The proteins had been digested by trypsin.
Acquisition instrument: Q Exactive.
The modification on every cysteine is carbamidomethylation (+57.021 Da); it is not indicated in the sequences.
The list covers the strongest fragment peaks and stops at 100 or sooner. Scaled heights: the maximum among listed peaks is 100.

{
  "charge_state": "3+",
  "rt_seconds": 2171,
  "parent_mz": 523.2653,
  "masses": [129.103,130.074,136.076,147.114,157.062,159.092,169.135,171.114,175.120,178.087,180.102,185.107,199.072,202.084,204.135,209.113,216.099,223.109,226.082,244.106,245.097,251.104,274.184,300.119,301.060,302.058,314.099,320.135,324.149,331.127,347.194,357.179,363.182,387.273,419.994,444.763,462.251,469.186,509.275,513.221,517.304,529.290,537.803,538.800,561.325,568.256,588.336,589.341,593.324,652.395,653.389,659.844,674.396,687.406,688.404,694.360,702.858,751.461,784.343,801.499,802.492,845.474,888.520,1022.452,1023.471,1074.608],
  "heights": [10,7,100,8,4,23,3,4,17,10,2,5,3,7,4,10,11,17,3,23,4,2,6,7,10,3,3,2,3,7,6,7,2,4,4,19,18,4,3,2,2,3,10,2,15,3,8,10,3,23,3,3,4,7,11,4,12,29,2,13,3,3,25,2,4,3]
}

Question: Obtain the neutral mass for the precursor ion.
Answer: 1566.774 Da, which is the difference m/z − 1.00728 multiplied by 3.

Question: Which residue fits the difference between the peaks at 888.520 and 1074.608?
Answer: Gap: 186.088 | Match: tryptophan (W) | Residue mass: 186.079

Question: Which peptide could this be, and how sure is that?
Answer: YSNEWHVQHLVR (confidence 0.99)

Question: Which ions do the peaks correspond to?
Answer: y1 175.120; y3 387.273; y5 652.395; y6 751.461; y7 888.520; y7^2 444.763; y8 1074.608; y8^2 537.803; y11^2 702.858; b2 251.104; y8-NH3^2 529.290; y9-H2O^2 593.324; a2 223.109; internal SN 202.084; internal WH 324.149; internal SNE 331.127; imm(Y) 136.076; imm(W) 159.092